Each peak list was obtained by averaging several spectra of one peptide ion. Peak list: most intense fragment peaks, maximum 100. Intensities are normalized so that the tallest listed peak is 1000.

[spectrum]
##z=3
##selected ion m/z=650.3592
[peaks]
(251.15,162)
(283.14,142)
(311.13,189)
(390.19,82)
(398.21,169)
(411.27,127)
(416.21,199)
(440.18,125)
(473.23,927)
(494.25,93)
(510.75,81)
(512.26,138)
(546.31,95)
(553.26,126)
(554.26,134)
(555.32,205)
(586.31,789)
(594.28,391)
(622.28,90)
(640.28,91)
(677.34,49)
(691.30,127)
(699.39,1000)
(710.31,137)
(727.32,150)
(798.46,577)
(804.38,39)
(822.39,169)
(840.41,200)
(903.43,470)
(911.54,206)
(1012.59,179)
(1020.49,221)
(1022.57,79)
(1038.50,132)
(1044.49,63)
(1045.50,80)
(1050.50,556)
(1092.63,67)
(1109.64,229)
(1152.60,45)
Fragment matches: y(4) = 416.21, y(5) = 473.23, y(6) = 586.31, y(7) = 699.39, y(8) = 798.46, y(9) = 911.54, y(10) = 1012.59, y(11) = 1109.64, y(11)(2+) = 555.32, b(2) = 311.13, b(3) = 440.18, b(4) = 553.26, b(5) = 640.28, b(6) = 727.32, b(7) = 840.41, b(9) = 1038.50, y(11)-H2O(2+) = 546.31, b(5)-H2O = 622.28, b(7)-H2O = 822.39, b(9)-H2O = 1020.49, a(2) = 283.14, int FEL = 390.19
Candidate peptides:
  YFELSSLPTLVLIGPDGK (prob. 99%)
Chemical formula: C92H145N19O27
Backbone bonds with an ion: 13 of 17
Order not fixed by the main ion series: Y1-F2, P15-K18

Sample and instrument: Material from Zea mays was analysed. Spectra were acquired by CID fragmentation.